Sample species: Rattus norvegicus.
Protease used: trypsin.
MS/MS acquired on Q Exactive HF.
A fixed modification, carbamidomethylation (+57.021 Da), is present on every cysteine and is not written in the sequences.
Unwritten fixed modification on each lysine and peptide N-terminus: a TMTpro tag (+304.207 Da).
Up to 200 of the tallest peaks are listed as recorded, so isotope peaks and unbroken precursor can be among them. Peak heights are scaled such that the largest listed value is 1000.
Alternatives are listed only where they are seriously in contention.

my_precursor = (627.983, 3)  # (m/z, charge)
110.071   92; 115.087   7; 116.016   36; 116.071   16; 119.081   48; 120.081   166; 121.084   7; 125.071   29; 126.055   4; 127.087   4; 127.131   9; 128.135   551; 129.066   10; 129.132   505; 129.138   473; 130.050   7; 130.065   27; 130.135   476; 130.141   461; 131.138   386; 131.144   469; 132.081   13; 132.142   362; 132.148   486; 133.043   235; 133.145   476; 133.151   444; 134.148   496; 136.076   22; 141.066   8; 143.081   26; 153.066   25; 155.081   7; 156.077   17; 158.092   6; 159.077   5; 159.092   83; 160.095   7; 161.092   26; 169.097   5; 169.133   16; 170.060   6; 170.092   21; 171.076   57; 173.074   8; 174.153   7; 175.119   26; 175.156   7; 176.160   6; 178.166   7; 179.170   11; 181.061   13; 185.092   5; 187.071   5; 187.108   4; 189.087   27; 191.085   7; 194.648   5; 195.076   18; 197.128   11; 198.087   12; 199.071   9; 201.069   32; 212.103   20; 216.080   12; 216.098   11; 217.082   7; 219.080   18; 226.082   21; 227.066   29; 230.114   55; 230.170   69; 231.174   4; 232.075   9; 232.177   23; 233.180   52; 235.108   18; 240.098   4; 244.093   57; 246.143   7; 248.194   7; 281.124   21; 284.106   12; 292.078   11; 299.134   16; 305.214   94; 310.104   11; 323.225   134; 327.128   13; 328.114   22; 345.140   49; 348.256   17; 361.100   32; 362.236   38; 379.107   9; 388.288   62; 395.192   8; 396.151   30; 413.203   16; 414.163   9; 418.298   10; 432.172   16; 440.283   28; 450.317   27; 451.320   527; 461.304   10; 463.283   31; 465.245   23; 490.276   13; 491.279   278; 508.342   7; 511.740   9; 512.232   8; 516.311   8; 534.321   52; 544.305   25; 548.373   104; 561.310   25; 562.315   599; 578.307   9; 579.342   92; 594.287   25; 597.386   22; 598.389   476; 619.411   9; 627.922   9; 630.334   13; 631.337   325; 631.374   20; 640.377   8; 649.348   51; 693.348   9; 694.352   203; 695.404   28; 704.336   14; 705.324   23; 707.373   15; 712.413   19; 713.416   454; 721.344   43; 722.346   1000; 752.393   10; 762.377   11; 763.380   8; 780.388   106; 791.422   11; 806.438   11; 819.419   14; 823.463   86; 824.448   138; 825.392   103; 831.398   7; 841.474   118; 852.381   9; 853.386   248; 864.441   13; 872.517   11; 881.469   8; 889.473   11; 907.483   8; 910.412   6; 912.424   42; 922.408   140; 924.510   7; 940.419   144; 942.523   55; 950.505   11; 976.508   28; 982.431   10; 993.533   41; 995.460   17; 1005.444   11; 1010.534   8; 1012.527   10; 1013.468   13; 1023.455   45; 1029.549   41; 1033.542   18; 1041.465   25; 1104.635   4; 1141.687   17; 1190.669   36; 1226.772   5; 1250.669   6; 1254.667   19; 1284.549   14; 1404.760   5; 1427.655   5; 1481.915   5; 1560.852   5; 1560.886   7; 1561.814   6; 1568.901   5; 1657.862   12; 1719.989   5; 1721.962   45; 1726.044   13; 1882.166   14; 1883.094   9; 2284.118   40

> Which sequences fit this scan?
  GEACMSTQDFK (confidence 99%)

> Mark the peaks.
y1+ = 451.320, y2+ = 598.389, y3+ = 713.416, y4+ = 841.474, y5+ = 942.523, y6+ = 1029.549, b1+ = 362.236, b2+ = 491.279, b3+ = 562.315, b4+ = 722.346, b5+ = 853.386, b6+ = 940.419, b7+ = 1041.465, b9+ = 1284.549, y3-H2O+ = 695.404, y4-H2O+ = 823.463, y4-NH3+ = 824.448, y5-H2O+ = 924.510, y6-NH3+ = 1012.527, b3-H2O+ = 544.305, b4-H2O+ = 704.336, b6-H2O+ = 922.408, b7-H2O+ = 1023.455, a2+ = 463.283, a3+ = 534.321, a4+ = 694.352, a5+ = 825.392, a6+ = 912.424, a7+ = 1013.468, ST-CO internal = 161.092, ST-H2O internal = 171.076, ST internal = 189.087, MS-CO internal = 191.085, MS-H2O internal = 201.069, TQ-H2O internal = 212.103, QD-CO internal = 216.098, MS internal = 219.080, TQ internal = 230.114, AC internal = 232.075, QD internal = 244.093, CM internal = 292.078, TQD-H2O internal = 327.128, TQD internal = 345.140, STQD internal = 432.172, immonium F = 120.081, immonium C(cam) = 133.043, whole tag = 305.214, tag reporter = 127.131, tag reporter = 128.135, tag reporter = 129.132, tag reporter = 129.138, tag reporter = 130.135, tag reporter = 130.141, tag reporter = 131.138, tag reporter = 131.144, tag reporter = 132.142, tag reporter = 132.148, tag reporter = 133.145, tag reporter = 133.151, tag reporter = 134.148, immonium F M+1 = 121.084

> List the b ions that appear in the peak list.
b1, b2, b3, b4, b5, b6, b7 and b9.